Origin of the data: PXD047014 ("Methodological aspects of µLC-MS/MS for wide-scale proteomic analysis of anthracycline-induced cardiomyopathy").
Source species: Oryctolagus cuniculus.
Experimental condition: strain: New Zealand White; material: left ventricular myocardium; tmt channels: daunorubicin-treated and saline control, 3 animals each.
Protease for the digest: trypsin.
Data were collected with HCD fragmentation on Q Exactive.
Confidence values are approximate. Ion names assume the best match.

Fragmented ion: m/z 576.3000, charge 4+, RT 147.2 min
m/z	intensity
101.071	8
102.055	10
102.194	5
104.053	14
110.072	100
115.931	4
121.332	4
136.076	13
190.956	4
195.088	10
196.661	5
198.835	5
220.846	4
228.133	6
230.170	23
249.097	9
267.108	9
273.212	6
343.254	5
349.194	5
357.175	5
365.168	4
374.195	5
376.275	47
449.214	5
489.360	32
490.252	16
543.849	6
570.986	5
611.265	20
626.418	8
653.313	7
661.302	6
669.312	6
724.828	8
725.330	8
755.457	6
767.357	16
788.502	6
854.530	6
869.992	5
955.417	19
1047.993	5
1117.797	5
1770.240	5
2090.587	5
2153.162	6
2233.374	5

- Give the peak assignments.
  376.275 -> y1, 489.360 -> y2, 626.418 -> y3, 755.457 -> y4, 854.530 -> y5, 490.252 -> b2, 653.313 -> b3, 767.357 -> b5, 955.417 -> b7, 611.265 -> b9 2+, 724.828 -> b11 2+, 195.088 -> int. GH, 228.133 -> int. VQ, 249.097 -> int. HE-H2O, 267.108 -> int. HE, 357.175 -> int. EVQ, 101.071 -> Q immonium, 102.055 -> E immonium, 104.053 -> M immonium, 110.072 -> H immonium, 136.076 -> Y immonium, 230.170 -> cleaved tag, 725.330 -> b11 2+ 13C

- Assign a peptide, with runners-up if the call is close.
  1) [TMT6plex]-MEYGGMGHEVQVEHIK[TMT6plex] (prob. 0.99)

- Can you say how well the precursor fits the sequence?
  The deviation from the calculated m/z of 576.2986 is +2.5 ppm.

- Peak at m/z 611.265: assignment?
  At m/z 611.265 the ion is b9 2+, which denotes the first 9 residues (MEYGGMGHE), charge 2+.

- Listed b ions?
  b2, b3, b5, b7, b9 and b11.